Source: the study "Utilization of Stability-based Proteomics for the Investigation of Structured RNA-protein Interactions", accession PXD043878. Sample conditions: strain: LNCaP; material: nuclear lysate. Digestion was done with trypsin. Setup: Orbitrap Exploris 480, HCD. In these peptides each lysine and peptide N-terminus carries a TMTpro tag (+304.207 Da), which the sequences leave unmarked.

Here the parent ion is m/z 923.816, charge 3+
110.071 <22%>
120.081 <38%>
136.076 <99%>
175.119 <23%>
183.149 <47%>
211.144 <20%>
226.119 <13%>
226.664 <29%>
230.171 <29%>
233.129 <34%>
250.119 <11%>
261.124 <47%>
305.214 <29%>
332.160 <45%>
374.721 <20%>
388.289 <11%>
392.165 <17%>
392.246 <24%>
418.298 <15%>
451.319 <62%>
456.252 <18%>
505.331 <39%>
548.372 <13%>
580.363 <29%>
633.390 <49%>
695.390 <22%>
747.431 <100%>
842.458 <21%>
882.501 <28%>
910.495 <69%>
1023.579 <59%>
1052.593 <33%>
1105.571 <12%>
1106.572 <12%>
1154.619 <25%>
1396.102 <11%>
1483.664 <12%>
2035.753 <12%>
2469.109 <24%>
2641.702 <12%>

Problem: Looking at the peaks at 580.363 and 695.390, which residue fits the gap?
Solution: Observed difference: 115.027. Matching residue: aspartate (D). Residue mass: 115.027.

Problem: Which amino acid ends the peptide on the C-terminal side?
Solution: K, that is, lysine.

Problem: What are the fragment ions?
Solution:
- Imm-F, 120.081
- Imm-Y, 136.076
- int PI-CO, 183.149
- int PI, 211.144
- int PY-CO, 233.129
- int PY, 261.124
- tag ion, 305.214
- int PYA, 332.160
- int MPY, 392.165
- b1, 392.246
- y1, 451.319
- b2, 505.331
- y2, 580.363
- b3, 633.390
- y3, 695.390
- b4, 747.431
- y4, 842.458
- a5, 882.501
- b5, 910.495
- b6, 1023.579
- y6, 1052.593
- b7, 1154.619

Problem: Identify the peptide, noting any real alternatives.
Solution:
#1 SLQNYIMPYAMTPIFDEK, probability 0.99

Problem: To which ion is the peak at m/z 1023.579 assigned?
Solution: The peak at m/z 1023.579 comes from b6, that is, the first 6 residues (SLQNYI), charge 1+.

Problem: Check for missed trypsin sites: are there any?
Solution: Zero missed sites.

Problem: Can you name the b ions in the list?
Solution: b1, b2, b3, b4, b5, b6 and b7.